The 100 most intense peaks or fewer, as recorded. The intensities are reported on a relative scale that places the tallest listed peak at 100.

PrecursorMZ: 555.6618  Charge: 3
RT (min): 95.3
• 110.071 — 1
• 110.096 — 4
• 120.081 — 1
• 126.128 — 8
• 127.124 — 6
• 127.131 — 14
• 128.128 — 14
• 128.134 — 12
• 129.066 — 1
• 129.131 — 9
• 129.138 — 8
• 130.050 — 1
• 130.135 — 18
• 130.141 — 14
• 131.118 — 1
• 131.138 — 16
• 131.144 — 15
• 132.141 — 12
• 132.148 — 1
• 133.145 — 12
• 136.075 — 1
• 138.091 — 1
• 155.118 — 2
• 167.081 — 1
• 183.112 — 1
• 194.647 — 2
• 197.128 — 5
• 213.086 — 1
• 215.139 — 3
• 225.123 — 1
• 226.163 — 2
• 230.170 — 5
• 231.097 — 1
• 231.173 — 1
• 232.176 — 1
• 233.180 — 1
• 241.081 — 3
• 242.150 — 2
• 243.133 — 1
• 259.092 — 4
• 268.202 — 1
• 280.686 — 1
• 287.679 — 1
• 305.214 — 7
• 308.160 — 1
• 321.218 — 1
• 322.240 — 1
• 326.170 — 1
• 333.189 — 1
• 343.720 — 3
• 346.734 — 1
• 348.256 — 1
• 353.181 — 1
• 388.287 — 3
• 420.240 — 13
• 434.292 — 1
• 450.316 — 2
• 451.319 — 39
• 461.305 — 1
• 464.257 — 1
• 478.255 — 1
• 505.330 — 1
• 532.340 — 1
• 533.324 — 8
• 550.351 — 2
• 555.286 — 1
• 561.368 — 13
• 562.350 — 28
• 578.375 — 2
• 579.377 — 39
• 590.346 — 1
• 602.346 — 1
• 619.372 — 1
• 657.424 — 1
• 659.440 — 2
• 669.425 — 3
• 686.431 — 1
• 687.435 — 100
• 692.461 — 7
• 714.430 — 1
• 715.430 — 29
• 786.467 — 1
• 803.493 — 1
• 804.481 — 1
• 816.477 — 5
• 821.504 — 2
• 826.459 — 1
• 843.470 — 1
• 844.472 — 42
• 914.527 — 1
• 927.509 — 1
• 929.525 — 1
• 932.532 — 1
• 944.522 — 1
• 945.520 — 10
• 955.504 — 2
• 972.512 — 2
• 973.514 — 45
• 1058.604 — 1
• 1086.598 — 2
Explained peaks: {"687.435": "a4", "973.514": "b6", "844.472": "b5", "451.319": "y1", "579.377": "y2", "715.430": "b4", "562.350": "y2-NH3", "130.135": "reporter", "131.138": "reporter", "131.144": "reporter", "127.131": "reporter", "130.141": "reporter", "128.128": "reporter", "561.368": "y2-H2O", "420.240": "b1", "132.141": "reporter", "128.134": "reporter", "133.145": "reporter", "945.520": "a6", "129.131": "reporter", "129.138": "reporter", "126.128": "reporter", "533.324": "b2", "692.461": "y3", "305.214": "intact tag", "127.124": "reporter", "816.477": "a5", "259.092": "internal EE", "215.139": "internal LE-CO", "241.081": "internal EE-H2O", "821.504": "y4", "1086.598": "b7", "155.118": "internal LS[-18.0106]-CO", "226.163": "y1²⁺", "955.504": "b6-H2O", "242.150": "internal IQ", "602.346": "b3", "225.123": "internal LE-H2O", "1058.604": "a7", "803.493": "y4-H2O", "346.734": "y3²⁺", "231.097": "internal EE-CO", "505.330": "a2", "932.532": "y5-H2O", "804.481": "y4-NH3", "826.459": "b5-H2O", "183.112": "internal LS[-18.0106]", "243.133": "internal LE", "434.292": "y1-NH3", "132.148": "reporter"}
Suggested sequence: [+304.2071]-DLS[-18.0106]LEEIQK[+304.2071] - 85%
PTMs: a TMTpro tag on the N-terminus, dehydration on S3 and a TMTpro tag on K9; Chemical formula: C62[13C]14H127N13[15N]4O23; Precursor mass error: -0.4 ppm; Bond coverage: 8 of 8; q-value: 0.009; Measured neutral mass: 1663.964 Da; Order not shown by the fragments: none

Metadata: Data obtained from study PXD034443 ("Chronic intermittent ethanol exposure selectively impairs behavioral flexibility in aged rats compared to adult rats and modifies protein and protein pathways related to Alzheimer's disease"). The biological source of the sample is Rattus norvegicus. Sample details: material: hippocampus; time: young adult (8 weeks old at start); extract: phosphopeptide enrichment; tmt mix: ethanol gavage and water gavage rats; fraction: 10. The peptides come from proteins digested with trypsin. Measurements were performed with Q Exactive HF as the instrument.